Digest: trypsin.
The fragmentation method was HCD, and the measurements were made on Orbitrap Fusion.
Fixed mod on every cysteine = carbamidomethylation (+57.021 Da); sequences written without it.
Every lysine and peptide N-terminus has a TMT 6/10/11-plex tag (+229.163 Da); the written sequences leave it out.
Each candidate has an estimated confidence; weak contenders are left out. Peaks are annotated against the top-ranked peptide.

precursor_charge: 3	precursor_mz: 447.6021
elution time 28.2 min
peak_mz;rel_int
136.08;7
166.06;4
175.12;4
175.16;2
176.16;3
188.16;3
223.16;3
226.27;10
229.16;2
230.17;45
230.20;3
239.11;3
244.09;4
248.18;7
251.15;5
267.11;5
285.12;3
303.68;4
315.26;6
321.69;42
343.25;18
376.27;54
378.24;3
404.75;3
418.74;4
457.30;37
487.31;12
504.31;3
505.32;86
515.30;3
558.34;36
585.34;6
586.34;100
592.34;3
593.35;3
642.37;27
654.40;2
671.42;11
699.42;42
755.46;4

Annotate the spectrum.
376.27 y1+
505.32 y2+
642.37 y3+
321.69 y3++
755.46 y4+
378.24 y4++
343.25 b1+
457.30 b2+
586.34 b3+
699.42 b4+
418.74 b5++
487.31 y2-H2O+
315.26 a1+
558.34 a3+
671.42 a4+
223.16 internal-LH-CO
239.11 internal-HE-CO
244.09 internal-NE
251.15 internal-LH
267.11 internal-HE
230.17 whole tag

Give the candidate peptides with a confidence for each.
INELHEK, 99%

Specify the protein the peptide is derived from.
Serine protease FAM111B (FAM111B, Q6SJ93), residues 201 to 207.

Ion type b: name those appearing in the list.
b1, b2, b3, b4 and b5.

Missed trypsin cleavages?
None were missed.

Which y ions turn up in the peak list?
y1, y2, y3 and y4.